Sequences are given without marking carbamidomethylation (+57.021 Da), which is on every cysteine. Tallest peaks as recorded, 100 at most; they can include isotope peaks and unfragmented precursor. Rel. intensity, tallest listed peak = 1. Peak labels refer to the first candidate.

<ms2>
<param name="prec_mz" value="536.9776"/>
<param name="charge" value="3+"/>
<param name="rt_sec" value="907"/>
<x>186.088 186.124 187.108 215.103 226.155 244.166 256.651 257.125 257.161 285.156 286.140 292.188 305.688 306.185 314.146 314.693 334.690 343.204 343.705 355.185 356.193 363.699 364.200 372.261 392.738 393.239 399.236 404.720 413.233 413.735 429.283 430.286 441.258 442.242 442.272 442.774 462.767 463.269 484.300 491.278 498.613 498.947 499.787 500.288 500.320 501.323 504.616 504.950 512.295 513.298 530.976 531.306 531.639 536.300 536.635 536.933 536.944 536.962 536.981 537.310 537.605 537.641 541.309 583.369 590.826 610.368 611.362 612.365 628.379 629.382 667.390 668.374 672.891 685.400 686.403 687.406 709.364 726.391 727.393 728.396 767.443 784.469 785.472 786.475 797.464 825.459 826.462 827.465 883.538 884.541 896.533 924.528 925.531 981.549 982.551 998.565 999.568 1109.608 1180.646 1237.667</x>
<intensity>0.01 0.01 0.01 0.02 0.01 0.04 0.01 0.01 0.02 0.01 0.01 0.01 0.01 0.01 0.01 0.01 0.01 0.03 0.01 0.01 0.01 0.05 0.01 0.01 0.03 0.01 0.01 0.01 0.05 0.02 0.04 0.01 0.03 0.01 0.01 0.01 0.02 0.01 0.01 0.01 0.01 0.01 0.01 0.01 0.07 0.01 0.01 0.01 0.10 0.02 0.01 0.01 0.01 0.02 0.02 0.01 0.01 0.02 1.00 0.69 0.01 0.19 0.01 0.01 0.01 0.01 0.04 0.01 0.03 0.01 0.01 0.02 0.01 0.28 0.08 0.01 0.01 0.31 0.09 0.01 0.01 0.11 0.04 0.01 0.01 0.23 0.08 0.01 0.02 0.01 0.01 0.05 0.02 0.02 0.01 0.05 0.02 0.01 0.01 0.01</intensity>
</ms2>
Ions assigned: 186.088 int GQ, 186.124 int GK, 187.108 int VD-CO, 215.103 int VD, 226.155 y(2)-H2O+, 244.166 y(2)+, 256.651 b(5)++, 257.125 int GQA, 257.161 int AGK, 285.156 int VGQ, 286.140 int AVD, 306.185 b(6)++, 314.146 int GQAG, 314.693 y(6)++, 334.690 y(7)-NH3++, 343.204 y(7)++, 343.705 y(7)++ 13C, 355.185 b(7)-NH3++, 356.193 int VGQA, 363.699 b(7)++, 364.200 b(7)++ 13C, 372.261 y(3)+, 392.738 y(8)++, 393.239 y(8)++ 13C, 404.720 b(8)-NH3++, 413.233 b(8)++, 413.735 b(8)++ 13C, 429.283 y(4)+, 430.286 y(4)+ 13C, 441.258 b(4)+, 442.272 y(9)++, 442.774 y(9)++ 13C, 462.767 b(9)++, 463.269 b(9)++ 13C, 484.300 a(5)+, 491.278 b(10)++, 499.787 y(10)++, 500.288 y(10)++ 13C, 500.320 y(5)+, 501.323 y(5)+ 13C, 512.295 b(5)+, 513.298 b(5)+ 13C, 530.976 p-H2O+++, 531.306 p-NH3+++, 531.639 p-NH3+++ 13C, 536.981 p+++, 583.369 a(6)+, 590.826 b(12)++, 611.362 b(6)+, 612.365 b(6)+ 13C, 628.379 y(6)+, 629.382 y(6)+ 13C, 668.374 y(7)-NH3+, 685.400 y(7)+, 686.403 y(7)+ 13C, 687.406 y(7)+ 13C2, 709.364 b(7)-NH3+, 726.391 b(7)+, 727.393 b(7)+ 13C, 728.396 b(7)+ 13C2, 767.443 y(8)-NH3+, 784.469 y(8)+, 785.472 y(8)+ 13C, 786.475 y(8)+ 13C2, 797.464 a(8)+, 825.459 b(8)+, 826.462 b(8)+ 13C, 827.465 b(8)+ 13C2, 883.538 y(9)+, 884.541 y(9)+ 13C, 896.533 a(9)+, 924.528 b(9)+, 925.531 b(9)+ 13C, 981.549 b(10)+, 982.551 b(10)+ 13C, 998.565 y(10)+, 999.568 y(10)+ 13C, 1109.608 b(11)+, 1180.646 b(12)+, 1237.667 b(13)+
Matches:
- RVGQAVDVVGQAGKPK (99%)
Chemical formula: C69H121N23O21; Calculated mass: 1607.9107 Da; Precursor mass error: +0.1 ppm; Matched intensity: 76%; Cleavages seen: 11 of 15; Protein match: 26S proteasome non-ATPase regulatory subunit 2 (PSMD2, Q13200); Species: Homo sapiens; Observed mass: 1607.911 Da; Cleavage: one end was not made by the enzyme

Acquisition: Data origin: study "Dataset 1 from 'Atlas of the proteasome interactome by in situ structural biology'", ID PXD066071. Taxon: Homo sapiens. Enzyme used for proteolysis: trypsin. Acquisition instrument: Orbitrap Eclipse.